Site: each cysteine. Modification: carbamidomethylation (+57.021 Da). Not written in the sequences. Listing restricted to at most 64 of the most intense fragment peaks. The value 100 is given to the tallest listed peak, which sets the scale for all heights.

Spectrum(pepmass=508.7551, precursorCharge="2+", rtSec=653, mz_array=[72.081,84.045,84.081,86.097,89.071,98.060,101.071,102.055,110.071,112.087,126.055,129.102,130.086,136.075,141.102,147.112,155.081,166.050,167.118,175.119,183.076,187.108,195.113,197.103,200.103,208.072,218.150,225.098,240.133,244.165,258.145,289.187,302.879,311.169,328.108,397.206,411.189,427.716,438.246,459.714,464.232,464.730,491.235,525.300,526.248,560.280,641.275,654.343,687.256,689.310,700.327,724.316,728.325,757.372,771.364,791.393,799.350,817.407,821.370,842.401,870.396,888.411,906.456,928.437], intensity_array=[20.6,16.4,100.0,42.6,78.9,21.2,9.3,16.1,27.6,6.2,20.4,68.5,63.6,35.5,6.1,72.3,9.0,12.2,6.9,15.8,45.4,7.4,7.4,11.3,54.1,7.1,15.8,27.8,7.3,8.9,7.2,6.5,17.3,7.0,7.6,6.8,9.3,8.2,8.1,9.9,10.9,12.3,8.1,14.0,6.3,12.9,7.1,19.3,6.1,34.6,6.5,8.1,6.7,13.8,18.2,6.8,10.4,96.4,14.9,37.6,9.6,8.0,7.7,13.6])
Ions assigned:
- imm. K-NH3, 84.081
- y7, 817.407
- y1, 147.112
- y1-H2O, 129.102
- y1-NH3, 130.086
- b2, 200.103
- b2-NH3, 183.076
- imm. L/I, 86.097
- a8, 842.401
- imm. Y, 136.075
- y6, 654.343
- imm. Q-NH3, 84.045
- y2, 218.150
- y8-NH3, 928.437
- y8-H2O(2+)+i, 464.730
- y8-H2O(2+), 464.232
- b8, 870.396
- imm. Q, 101.071
- b6, 728.325
- y3, 289.187
- a6, 700.327
First choice: AQYETIAAK plus a sodium ion in place of a proton (+21.982 Da), site not determined
Estimated probability: 90%
Close rivals: none
Source protein: Desmin (Des, P31001); Organism: Mus musculus

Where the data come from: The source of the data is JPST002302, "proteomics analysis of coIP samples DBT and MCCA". The sample under study is from Mus musculus. Conditions of this sample: genotype: wild type; treatment: IgG control pull-down. Digested with trypsin. Measured on Q Exactive (HCD).